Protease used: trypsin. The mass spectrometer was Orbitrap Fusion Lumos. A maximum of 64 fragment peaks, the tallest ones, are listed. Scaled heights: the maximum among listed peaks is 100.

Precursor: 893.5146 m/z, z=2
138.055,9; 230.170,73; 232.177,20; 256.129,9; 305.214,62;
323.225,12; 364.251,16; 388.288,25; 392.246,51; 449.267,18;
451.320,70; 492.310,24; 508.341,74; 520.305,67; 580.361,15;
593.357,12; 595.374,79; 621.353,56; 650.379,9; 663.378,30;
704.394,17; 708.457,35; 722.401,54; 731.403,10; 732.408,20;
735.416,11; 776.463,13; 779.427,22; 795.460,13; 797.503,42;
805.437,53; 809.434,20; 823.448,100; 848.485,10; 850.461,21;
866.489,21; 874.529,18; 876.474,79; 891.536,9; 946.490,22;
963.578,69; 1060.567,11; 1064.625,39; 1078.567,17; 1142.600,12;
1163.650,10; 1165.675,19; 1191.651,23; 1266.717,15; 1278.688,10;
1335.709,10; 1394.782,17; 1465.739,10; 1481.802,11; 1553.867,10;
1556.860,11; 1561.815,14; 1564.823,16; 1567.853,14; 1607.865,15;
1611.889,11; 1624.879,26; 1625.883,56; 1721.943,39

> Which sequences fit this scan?
1) (tmtpro)-SGATTTAPSLSGK(tmtpro) [99%]

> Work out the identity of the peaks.
- internal APS, 256.129
- whole tag, 305.214
- a1+, 364.251
- b1+, 392.246
- b2+, 449.267
- y1+, 451.320
- a3+, 492.310
- y2+, 508.341
- b3+, 520.305
- a4+, 593.357
- y3+, 595.374
- b4+, 621.353
- b5-H2O+, 704.394
- y4+, 708.457
- b5+, 722.401
- b6-H2O+, 805.437
- b6+, 823.448
- y6-H2O+, 874.529
- b7-H2O+, 876.474
- y7+, 963.578
- b9-H2O+, 1060.567
- y8+, 1064.625
- b9+, 1078.567
- y9+, 1165.675
- b10+, 1191.651
- y10+, 1266.717
- b11+, 1278.688
- b12+, 1335.709
- y12+, 1394.782